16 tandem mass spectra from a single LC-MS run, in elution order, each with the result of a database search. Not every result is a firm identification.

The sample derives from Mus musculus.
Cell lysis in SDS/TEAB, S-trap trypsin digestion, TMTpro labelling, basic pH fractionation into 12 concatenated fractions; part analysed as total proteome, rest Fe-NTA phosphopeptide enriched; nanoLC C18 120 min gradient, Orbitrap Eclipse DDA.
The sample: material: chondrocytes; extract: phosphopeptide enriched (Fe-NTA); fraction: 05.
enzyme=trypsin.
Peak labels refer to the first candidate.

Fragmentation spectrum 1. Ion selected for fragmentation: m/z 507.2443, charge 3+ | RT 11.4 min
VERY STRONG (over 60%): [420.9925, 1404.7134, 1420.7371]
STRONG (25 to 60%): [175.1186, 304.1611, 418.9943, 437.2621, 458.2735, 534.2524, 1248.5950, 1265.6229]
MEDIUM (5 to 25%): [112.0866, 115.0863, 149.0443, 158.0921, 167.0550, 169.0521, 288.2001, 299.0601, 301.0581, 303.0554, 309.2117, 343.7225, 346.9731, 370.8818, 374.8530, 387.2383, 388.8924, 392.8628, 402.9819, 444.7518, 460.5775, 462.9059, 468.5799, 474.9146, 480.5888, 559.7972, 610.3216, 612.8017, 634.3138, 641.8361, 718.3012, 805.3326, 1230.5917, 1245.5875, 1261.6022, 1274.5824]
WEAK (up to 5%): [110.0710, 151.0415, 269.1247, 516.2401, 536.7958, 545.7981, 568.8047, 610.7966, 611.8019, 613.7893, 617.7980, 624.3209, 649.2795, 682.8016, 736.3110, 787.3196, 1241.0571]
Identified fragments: y1 175.1186, y2 304.1611, y4 534.2524, y5 649.2795, y6 736.3110, b2++ 309.2117, y1-NH3 158.0921, y4-H2O 516.2401, y6-H2O 718.3012, y7-H3PO4 805.3326, b3-H3PO4++ 343.7225, b4-H3PO4++ 387.2383, b5-H3PO4++ 444.7518, b7-H3PO4++ 559.7972, b8-H3PO4++ 624.3209, R-NH3 immonium 112.0866
Putative IDs: {"(+304.21)-RRS(+79.97)SDTEER": "95%"}
Precursor mass error: -0.1 ppm

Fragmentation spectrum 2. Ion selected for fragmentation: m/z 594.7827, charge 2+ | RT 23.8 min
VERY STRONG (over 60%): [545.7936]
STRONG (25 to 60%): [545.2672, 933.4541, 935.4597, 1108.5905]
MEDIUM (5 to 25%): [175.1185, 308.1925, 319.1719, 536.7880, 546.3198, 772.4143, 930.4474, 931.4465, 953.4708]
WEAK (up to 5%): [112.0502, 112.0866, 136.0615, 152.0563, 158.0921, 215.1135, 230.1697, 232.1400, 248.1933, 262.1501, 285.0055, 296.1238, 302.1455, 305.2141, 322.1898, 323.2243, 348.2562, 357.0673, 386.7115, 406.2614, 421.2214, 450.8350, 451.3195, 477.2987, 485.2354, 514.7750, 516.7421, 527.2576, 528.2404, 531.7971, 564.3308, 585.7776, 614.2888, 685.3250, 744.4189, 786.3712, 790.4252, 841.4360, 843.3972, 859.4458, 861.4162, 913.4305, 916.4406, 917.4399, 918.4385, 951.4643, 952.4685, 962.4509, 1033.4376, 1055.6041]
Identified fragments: y1 175.1185, y2 232.1400, y3 319.1719, y5 545.2672, b1 406.2614, b2 477.2987, y1-NH3 158.0921, y2-NH3 215.1135, y3-NH3 302.1455, y5-H2O 527.2576, y5-NH3 528.2404, y6-H3PO4 614.2888, y7-H3PO4 685.3250, b3-H3PO4 546.3198, b5-H3PO4 772.4143, b6-H3PO4 859.4458, parent-H3PO4++ 545.7936, parent-H2O++ 585.7776, R-NH3 immonium 112.0866, tag ion 305.2141
Putative IDs: {"(+304.21)-TAS(+79.97)PESGR": "99%"}
Precursor mass error: +0.0 ppm

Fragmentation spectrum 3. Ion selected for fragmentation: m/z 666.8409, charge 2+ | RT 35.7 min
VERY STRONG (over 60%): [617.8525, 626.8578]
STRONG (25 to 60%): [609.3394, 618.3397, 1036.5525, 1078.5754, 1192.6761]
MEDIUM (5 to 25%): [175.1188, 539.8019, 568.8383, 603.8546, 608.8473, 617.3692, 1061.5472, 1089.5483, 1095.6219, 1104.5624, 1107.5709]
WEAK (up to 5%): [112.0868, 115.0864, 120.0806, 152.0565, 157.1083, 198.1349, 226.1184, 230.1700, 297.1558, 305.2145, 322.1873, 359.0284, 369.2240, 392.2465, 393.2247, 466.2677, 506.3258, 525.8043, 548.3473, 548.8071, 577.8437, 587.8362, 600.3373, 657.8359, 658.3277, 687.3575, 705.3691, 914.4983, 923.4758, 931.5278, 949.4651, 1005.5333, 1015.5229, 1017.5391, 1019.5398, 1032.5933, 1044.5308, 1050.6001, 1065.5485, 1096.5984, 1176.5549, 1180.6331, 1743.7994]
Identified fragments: y1 175.1188, y2 322.1873, y3 393.2247, y5 618.3397, b1 392.2465, b2 548.3473, y1-H2O 157.1083, b3-H3PO4 617.3692, a3 687.3575, parent-H3PO4++ 617.8525, parent-H2O++ 657.8359, parent-NH3++ 658.3277, internal-PQA 297.1558, R-NH3 immonium 112.0868, F immonium 120.0806, tag ion 305.2145
Putative IDs: {"(+304.21)-SRS(+79.97)PQAFR": "99%"}
Precursor mass error: +0.0 ppm

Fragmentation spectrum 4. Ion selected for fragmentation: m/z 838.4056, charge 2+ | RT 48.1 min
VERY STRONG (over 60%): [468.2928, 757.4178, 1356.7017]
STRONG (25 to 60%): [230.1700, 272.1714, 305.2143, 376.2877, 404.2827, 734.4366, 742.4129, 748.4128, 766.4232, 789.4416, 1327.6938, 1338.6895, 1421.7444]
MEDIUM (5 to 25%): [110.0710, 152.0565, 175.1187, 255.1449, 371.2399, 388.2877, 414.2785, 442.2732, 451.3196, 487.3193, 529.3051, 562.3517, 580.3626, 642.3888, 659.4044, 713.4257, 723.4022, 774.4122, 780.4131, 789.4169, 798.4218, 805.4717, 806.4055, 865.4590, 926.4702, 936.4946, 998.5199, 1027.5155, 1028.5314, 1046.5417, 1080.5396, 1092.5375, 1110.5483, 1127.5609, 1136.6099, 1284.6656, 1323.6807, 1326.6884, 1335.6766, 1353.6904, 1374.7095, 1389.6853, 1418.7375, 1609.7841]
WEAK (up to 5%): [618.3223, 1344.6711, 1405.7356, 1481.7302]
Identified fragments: y1 175.1187, y2 272.1714, y3 371.2399, y4 468.2928, b1 404.2827, b4 723.4022, y2-NH3 255.1449, y10-H3PO4 926.4702, y11-H3PO4 1027.5155, b2-CH4SO 487.3193, b4-CH4SO 659.4044, b9-H3PO4 1110.5483, a1 376.2877, parent-H3PO4++ 789.4169, parent-CH4SO++ 806.4055, tag ion 305.2143
Putative IDs: {"(+304.21)-VM(+15.99)TASGSSS(+79.97)PVPR": "55%", "(+304.21)-VM(+15.99)TAS(+79.97)GSSSPVPR": "25%", "(+304.21)-VM(+15.99)TASGS(+79.97)SSPVPR": "10%", "(+304.21)-VM(+15.99)TASGSS(+79.97)SPVPR": "10%"}
The site of the modification is ambiguous.

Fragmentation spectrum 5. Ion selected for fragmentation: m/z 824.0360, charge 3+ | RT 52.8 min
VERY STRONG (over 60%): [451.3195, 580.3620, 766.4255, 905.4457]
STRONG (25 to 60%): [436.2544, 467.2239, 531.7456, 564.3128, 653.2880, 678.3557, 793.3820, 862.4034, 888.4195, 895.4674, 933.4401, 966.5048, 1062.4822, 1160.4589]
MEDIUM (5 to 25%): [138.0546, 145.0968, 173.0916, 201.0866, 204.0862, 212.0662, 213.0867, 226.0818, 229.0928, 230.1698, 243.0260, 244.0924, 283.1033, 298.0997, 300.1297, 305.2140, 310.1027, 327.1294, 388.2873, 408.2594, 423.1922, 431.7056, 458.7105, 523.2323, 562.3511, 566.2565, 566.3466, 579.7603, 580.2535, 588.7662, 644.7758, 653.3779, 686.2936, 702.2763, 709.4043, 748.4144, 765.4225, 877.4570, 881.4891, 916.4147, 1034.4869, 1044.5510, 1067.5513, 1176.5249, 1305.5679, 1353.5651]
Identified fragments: y1 451.3195, y2 580.3620, y3 709.4043, y4 766.4255, y5 895.4674, y6 966.5048, y7 1067.5513, b1 436.2544, b2 564.3128, b3 678.3557, b4 793.3820, b7 1160.4589, y2-H2O 562.3511, y4-H2O 748.4144, y5-H2O 877.4570, b5-H3PO4 862.4034, b6-H3PO4 933.4401, b7-H3PO4 1062.4822, b8-H3PO4 1176.5249, b9-H3PO4 1305.5679, a1 408.2594, internal-TA-CO 145.0968, internal-TA 173.0916, internal-AE 201.0866, internal-EN-H2O 226.0818, internal-EN 244.0924, tag ion 305.2140
Putative IDs: {"(+304.21)-MQNDS(+79.97)AENETAEGEEK(+304.21)": "99%"}
Precursor mass error: -0.1 ppm

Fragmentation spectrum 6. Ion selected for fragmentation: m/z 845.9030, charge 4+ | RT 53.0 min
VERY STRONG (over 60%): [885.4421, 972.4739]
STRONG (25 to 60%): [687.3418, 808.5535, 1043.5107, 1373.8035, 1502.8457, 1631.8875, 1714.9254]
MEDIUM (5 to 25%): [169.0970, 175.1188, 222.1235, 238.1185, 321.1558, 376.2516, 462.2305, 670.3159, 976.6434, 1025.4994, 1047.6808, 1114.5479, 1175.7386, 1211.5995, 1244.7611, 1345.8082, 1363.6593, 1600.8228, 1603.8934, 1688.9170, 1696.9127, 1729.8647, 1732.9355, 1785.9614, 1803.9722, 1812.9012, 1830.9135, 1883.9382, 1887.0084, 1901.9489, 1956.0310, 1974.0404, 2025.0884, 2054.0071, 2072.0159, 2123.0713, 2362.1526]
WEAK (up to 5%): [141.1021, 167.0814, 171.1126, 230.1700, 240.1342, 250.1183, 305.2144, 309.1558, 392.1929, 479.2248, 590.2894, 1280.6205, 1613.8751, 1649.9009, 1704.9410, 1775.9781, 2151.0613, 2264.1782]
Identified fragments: y1 175.1188, y4 462.2305, y5 590.2894, y6 687.3418, y8 885.4421, y9 972.4739, y10 1043.5107, y11 1114.5479, y12 1211.5995, b1 376.2516, b2 808.5535, b4 976.6434, b5 1047.6808, b6 1175.7386, b9 1600.8228, b10 1729.8647, b11 1830.9135, b12 1901.9489, y6-NH3 670.3159, y10-H2O 1025.4994, y13-H3PO4 1280.6205, b7-H3PO4 1244.7611, b8-H3PO4 1373.8035, b9-H3PO4 1502.8457, b10-H3PO4 1631.8875, b11-H3PO4 1732.9355, b11-H2O 1812.9012, b12-H3PO4 1803.9722, b12-H2O 1883.9382, b14-H3PO4 2072.0159, internal-PA-CO 141.1021, internal-PA 169.0970, internal-PAA 240.1342, tag ion 305.2144
Putative IDs: {"(+304.21)-AK(+304.21)PAAQS(+79.97)EEETATS(+79.97)PAASPTPQSAER": "95%"}
Precursor mass error: -0.1 ppm

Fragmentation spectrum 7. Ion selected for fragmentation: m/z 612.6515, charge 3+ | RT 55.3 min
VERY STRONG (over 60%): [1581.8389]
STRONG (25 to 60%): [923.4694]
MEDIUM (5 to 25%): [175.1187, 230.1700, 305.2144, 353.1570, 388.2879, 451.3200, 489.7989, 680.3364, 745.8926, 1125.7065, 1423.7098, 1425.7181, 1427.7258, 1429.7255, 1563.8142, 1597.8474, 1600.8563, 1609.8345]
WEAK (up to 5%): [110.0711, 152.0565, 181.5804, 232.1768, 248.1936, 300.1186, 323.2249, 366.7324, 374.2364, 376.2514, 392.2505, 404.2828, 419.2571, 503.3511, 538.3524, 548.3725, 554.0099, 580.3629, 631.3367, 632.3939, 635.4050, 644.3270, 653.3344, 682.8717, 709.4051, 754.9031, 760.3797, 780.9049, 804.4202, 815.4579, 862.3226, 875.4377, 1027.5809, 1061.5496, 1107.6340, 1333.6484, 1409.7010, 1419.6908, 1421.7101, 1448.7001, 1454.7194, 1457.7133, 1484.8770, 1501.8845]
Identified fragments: y1 451.3200, y2 580.3629, y3 709.4051, y5++ 489.7989, y6 1107.6340, y8++ 682.8717, b3-H3PO4 631.3367, b4-H3PO4 760.3797, b8-H3PO4++ 644.3270, tag ion 305.2144
Putative IDs: {"(+304.21)-S(+79.97)QEELREEK(+304.21)": "90%"}
Precursor mass error: +0.2 ppm

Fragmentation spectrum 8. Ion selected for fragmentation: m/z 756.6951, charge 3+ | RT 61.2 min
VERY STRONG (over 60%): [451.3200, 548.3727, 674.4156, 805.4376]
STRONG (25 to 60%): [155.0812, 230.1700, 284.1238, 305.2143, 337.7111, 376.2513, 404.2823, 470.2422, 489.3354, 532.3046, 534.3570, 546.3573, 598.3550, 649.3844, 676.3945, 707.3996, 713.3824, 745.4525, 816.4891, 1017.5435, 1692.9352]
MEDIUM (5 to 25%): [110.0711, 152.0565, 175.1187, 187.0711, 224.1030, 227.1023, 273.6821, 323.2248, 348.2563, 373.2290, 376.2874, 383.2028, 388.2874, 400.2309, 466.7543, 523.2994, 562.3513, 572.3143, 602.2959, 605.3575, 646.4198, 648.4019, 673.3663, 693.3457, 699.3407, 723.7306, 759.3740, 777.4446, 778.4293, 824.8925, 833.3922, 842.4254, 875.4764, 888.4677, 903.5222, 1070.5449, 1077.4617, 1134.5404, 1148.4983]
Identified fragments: y1 451.3200, y2 598.3550, y3 713.3824, y4 842.4254, y5++ 470.2422, b1 376.2513, b2 489.3354, b3 546.3573, b4 674.4156, b5 745.4525, b6 816.4891, b7 903.5222, y2-CH4SO 534.3570, y3-CH4SO 649.3844, y4-CH4SO 778.4293, y5-CH4SO 875.4764, a1 348.2563, a4 646.4198, parent++ 1134.5404, internal-GPE 284.1238, tag ion 305.2143
Putative IDs: {"(+304.21)-ALGQAASDS(+79.97)SGPEDM(+15.99)K(+304.21)": "65%", "(+304.21)-ALGQAASDSS(+79.97)GPEDM(+15.99)K(+304.21)": "30%"}
The site of the modification is ambiguous.

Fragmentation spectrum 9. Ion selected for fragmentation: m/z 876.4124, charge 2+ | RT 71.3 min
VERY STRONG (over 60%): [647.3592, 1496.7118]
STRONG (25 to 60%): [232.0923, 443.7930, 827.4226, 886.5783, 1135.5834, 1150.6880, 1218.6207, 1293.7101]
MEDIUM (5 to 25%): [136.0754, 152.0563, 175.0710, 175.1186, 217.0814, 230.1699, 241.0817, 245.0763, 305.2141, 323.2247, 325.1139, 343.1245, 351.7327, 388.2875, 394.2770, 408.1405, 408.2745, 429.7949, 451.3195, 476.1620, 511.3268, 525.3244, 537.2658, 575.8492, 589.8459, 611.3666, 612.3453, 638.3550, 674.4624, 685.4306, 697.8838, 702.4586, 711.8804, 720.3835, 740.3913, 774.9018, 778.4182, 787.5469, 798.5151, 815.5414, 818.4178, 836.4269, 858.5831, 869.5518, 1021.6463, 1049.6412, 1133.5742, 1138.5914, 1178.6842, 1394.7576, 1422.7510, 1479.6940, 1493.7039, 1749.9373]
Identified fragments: b4 702.4586, b5 815.5414, b6 886.5783, b6++ 443.7930, b7 1049.6412, b7++ 525.3244, b8 1178.6842, b8++ 589.8459, b9 1293.7101, b9++ 647.3592, b10 1422.7510, b10++ 711.8804, b11++ 740.3913, y2-H3PO4 175.0710, y3-H3PO4 232.0923, y5-H3PO4 476.1620, b4-NH3 685.4306, b5-NH3 798.5151, b6-NH3 869.5518, b9-H2O++ 638.3550, b12-H3PO4++ 774.9018, a4 674.4624, a5 787.5469, a6 858.5831, a7 1021.6463, a8 1150.6880, a10 1394.7576, parent-H3PO4++ 827.4226, internal-ED-CO 217.0814, internal-ED 245.0763, internal-YED 408.1405, Y immonium 136.0754, tag ion 305.2141
Putative IDs: {"(+304.21)-RGIAIAYEDEGS(+79.97)S": "99%"}
Precursor mass error: +0.2 ppm

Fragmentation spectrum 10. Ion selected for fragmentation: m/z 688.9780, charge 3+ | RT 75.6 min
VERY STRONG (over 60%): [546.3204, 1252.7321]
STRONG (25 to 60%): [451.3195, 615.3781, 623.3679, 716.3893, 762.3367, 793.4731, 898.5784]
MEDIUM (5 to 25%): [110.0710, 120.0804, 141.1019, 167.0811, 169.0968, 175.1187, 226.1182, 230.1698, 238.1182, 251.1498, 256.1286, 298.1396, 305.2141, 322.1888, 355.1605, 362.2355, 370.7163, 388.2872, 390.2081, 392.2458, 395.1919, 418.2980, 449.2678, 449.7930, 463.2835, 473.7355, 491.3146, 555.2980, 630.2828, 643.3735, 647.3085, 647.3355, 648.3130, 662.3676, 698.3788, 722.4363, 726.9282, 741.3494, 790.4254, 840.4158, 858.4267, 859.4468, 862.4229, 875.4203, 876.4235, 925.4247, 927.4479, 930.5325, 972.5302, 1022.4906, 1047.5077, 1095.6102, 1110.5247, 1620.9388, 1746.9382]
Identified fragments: y1 175.1187, y3 390.2081, y5 647.3085, y6 762.3367, y7 875.4203, y8 1022.4906, b1 362.2355, b2 449.2678, y5-NH3 630.2828, b4-H3PO4 647.3355, b6-H3PO4 858.4267, F immonium 120.0804, tag ion 305.2141
Putative IDs: {"(+304.21)-GSES(+79.97)PNSFLDQESQR": "80%", "(+304.21)-GSESPNS(+79.97)FLDQESQR": "20%"}
The site of the modification is ambiguous.

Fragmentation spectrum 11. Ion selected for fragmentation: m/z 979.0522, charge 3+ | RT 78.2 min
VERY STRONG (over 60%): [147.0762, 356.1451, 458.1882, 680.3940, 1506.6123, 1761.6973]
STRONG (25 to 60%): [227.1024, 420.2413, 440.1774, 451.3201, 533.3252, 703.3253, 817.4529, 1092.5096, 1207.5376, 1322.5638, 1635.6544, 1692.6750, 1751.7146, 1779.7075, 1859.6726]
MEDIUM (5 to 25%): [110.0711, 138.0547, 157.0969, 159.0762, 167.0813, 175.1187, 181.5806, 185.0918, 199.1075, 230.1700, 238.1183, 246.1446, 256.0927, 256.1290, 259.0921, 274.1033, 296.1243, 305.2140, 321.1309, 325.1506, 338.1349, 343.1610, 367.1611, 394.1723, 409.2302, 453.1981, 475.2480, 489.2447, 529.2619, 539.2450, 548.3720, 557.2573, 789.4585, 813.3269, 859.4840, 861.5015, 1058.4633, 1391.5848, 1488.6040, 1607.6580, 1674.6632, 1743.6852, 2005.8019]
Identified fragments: y1 147.0762, y2 246.1446, y7 703.3253, y10 1058.4633, b1 420.2413, b2 533.3252, b3 680.3940, b4 817.4529, b4++ 409.2302, b5++ 489.2447, b6 1092.5096, b7 1207.5376, b8 1322.5638, y3-H2O 343.1610, b9-H2O 1391.5848, b10-H2O 1506.6123, b11-H2O 1635.6544, b12-H2O 1692.6750, b13-H3PO4 1779.7075, b13-H2O 1859.6726, b15-H3PO4 2005.8019, a4 789.4585, internal-PS-CO 157.0969, internal-SA 159.0762, internal-PS-H2O 167.0813, internal-PS 185.0918, internal-PE-CO 199.1075, internal-PE 227.1024, internal-PSA-H2O 238.1183, internal-ASD-H2O 256.0927, internal-PSA 256.1290, internal-EE 259.0921, internal-ASD 274.1033, internal-PEE-H2O 338.1349, internal-PEE 356.1451, internal-PEEP 453.1981, internal-PSASD 458.1882, internal-PSASDV 557.2573, H immonium 110.0711, tag ion 305.2140
Putative IDs: {"(+304.21)-DIFHC(+57.02)DDDSDEGS(+79.97)PEEPSASDVQ": "65%", "(+304.21)-DIFHC(+57.02)DDDS(+79.97)DEGSPEEPSASDVQ": "30%"}
The site of the modification is ambiguous.

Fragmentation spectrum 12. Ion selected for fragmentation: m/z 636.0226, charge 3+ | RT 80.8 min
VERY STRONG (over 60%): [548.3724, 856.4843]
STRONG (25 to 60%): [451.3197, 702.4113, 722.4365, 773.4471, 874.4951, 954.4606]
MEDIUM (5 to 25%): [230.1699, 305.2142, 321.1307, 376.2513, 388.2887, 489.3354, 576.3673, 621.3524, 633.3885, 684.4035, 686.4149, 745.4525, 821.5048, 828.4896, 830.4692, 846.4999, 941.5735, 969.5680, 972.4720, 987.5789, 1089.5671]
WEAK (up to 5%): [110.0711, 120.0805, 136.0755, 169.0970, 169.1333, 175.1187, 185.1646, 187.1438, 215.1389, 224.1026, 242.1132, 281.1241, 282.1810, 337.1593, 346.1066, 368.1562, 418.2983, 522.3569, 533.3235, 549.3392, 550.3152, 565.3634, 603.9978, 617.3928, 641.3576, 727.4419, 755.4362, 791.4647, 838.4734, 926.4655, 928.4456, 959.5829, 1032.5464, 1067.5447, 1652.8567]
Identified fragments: y1 451.3197, y2 548.3724, y4 722.4365, y5 821.5048, b1 376.2513, b2 489.3354, b3 576.3673, b4 633.3885, b7 972.4720, y3-H2O 617.3928, b5-H3PO4 702.4113, b6-H3PO4 773.4471, b7-H3PO4 874.4951, b7-H2O 954.4606, b8-H3PO4 987.5789, b8-H2O 1067.5447, internal-TL-CO 187.1438, internal-TL 215.1389, tag ion 305.2142
Putative IDs: {"(+304.21)-ALSGS(+79.97)ATLVSSPK(+304.21)": "98%"}
Precursor mass error: -0.5 ppm

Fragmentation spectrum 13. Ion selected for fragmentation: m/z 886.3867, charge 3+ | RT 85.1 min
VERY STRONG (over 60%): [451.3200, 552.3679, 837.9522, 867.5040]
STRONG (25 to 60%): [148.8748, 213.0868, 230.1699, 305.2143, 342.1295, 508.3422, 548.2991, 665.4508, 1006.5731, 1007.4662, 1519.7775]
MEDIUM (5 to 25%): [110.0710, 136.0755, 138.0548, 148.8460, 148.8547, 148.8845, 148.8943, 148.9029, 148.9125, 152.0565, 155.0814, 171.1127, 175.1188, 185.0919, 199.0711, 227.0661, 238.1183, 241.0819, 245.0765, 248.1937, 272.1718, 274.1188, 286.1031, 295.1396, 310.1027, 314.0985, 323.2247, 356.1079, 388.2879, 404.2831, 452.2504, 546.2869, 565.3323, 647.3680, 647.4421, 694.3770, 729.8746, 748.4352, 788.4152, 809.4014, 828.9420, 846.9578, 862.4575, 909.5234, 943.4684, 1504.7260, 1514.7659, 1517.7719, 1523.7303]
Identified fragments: y1 451.3200, y2 552.3679, y3 665.4508, y5 909.5234, y6 1006.5731, b1 452.2504, b2 565.3323, b3 694.3770, b4 809.4014, y3-H2O 647.4421, b6-H3PO4 1007.4662, internal-EPD 342.1295, Y immonium 136.0755, tag ion 305.2143
Putative IDs: {"(+304.21)-M(+15.99)LEDS(+79.97)ESS(+79.97)YEPDELTK(+304.21)": "50%", "(+304.21)-M(+15.99)LEDS(+79.97)ES(+79.97)SYEPDELTK(+304.21)": "30%", "(+304.21)-M(+15.99)LEDS(+79.97)ESSY(+79.97)EPDELTK(+304.21)": "15%"}
The site of the modification is ambiguous.

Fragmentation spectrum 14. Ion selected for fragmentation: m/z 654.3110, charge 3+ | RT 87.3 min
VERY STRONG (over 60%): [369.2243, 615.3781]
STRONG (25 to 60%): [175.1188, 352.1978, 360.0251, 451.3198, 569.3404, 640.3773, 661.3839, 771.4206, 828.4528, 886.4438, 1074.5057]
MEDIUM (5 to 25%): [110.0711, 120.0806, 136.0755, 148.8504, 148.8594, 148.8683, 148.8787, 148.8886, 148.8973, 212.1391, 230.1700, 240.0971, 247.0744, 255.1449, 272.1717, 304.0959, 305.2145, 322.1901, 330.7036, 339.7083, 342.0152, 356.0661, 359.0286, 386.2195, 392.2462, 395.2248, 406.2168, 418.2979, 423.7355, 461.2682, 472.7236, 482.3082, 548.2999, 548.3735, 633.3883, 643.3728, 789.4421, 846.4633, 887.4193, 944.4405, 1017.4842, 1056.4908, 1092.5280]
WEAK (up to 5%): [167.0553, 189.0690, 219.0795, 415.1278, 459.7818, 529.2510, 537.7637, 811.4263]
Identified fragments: y1 175.1188, y2 272.1717, y3 369.2243, y4 482.3082, y5 569.3404, y6 640.3773, y7 771.4206, y8 886.4438, y9 1017.4842, y10 1074.5057, b1 392.2462, b5 887.4193, b6 944.4405, y2-NH3 255.1449, y3-NH3 352.1978, y10-H2O 1056.4908, b2-H2O 461.2682, b3-H3PO4 548.2999, b4-H3PO4 661.3839, b5-H3PO4 789.4421, b6-H3PO4 846.4633, b8-H3PO4 1092.5280, internal-GM 189.0690, internal-MD-CO 219.0795, internal-MD 247.0744, internal-GMD 304.0959, tag ion 305.2145
Putative IDs: {"(+304.21)-SSS(+79.97)LQGMDMASLPPR": "50%", "(+304.21)-SS(+79.97)SLQGMDMASLPPR": "45%"}
The site of the modification is ambiguous.

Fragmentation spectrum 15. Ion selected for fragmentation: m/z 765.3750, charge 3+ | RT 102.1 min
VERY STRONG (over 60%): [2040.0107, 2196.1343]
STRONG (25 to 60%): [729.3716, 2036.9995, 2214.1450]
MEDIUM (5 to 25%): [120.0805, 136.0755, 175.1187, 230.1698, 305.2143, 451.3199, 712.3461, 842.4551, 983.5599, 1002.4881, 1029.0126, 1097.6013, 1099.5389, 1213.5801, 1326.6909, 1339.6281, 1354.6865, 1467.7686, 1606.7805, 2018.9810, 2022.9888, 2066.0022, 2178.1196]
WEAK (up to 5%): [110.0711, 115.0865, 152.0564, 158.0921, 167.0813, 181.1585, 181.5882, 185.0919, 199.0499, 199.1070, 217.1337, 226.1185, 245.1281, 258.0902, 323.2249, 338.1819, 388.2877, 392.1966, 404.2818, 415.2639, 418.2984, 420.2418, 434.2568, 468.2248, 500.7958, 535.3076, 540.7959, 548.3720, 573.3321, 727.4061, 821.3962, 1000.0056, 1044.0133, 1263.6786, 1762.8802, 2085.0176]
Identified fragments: y1 175.1187, y2 338.1819, y5 729.3716, y6 842.4551, y7 1002.4881, y8 1099.5389, y9 1213.5801, b1 434.2568, y1-NH3 158.0921, y3-NH3 468.2248, y5-NH3 712.3461, y11-H3PO4 1339.6281, y14-H3PO4 1606.7805, y15-H3PO4 1762.8802, b2-NH3 573.3321, b4-NH3 727.4061, b7-H3PO4 983.5599, b8-H3PO4 1097.6013, b10-H3PO4 1354.6865, b11-H3PO4 1467.7686, internal-PFF 392.1966, F immonium 120.0805, Y immonium 136.0755, tag ion 305.2143
Putative IDs: {"(+304.21)-ERPGLGS(+79.97)NPC(+57.02)IPFFYR": "99%"}
Precursor mass error: -0.3 ppm

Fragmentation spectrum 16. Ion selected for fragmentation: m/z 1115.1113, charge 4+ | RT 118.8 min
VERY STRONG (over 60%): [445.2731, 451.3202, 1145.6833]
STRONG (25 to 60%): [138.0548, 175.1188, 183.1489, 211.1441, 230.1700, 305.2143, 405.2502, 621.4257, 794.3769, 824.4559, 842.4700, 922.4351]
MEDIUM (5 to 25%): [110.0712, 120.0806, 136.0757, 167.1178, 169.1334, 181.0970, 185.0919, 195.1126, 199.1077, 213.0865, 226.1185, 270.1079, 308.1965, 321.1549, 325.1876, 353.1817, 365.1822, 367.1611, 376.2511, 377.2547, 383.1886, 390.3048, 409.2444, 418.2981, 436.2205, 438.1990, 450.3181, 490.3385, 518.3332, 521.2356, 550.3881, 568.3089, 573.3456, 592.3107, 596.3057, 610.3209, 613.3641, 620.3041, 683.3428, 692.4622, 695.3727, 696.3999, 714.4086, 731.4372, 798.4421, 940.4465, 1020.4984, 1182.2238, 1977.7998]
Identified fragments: y1 451.3202, y2 550.3881, y3 621.4257, y4 692.4622, y9 1145.6833, y9++ 573.3456, b1 376.2511, b6 940.4465, b2-H3PO4 445.2731, b4-H3PO4 613.3641, b5-H3PO4 714.4086, b5-H2O 794.3769, b6-H3PO4 842.4700, b6-H2O 922.4351, internal-GPD 270.1079, internal-PPL 308.1965, internal-TPGP 353.1817, internal-PGPD 367.1611, internal-PPPL 405.2502, internal-PTPL 409.2444, internal-PGPDA 438.1990, internal-PPPLL 518.3332, internal-PATQPP 592.3107, tag ion 305.2143
Putative IDs: {"(+304.21)-AS(+79.97)PATQPPPLLPPSTPGPDATVVGSAPTPLLPPSATAAVK(+304.21)": "90%"}
Precursor mass error: +0.1 ppm